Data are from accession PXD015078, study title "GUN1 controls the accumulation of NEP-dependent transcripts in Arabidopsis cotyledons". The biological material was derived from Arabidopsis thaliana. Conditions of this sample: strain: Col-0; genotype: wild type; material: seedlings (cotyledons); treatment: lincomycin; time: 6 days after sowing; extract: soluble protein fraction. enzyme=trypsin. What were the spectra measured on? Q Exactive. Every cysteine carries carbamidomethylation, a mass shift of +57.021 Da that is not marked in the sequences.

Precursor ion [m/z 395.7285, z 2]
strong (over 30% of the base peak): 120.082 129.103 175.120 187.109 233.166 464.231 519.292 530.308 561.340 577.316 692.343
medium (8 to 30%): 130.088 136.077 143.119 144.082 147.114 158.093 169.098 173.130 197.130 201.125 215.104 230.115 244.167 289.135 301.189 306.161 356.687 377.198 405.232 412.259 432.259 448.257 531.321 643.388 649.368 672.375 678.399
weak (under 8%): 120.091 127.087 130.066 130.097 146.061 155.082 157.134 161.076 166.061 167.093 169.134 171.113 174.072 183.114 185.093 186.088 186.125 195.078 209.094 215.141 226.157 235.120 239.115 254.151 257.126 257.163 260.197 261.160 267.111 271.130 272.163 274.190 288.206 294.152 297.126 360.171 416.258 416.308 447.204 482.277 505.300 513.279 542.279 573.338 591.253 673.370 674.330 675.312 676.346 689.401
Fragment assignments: 120.082 [Imm-F]; 129.103 [y_1-H2O]; 130.088 [y_1-NH3]; 147.114 [y_1]; 226.157 [y_2-H2O]; 230.115 [b_2]; 244.167 [y_2]; 301.189 [y_3]; 448.257 [y_4]; 561.340 [y_5]; 672.375 [y_6-NH3]; 689.401 [y_6]
Interpretation: TQLFGPK (99%)
Elemental formula: C37H59N9O10 | Backbone bonds with an ion: 6 of 6 | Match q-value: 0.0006 | Precursor neutral mass: 789.442 Da | Order taken from the database: none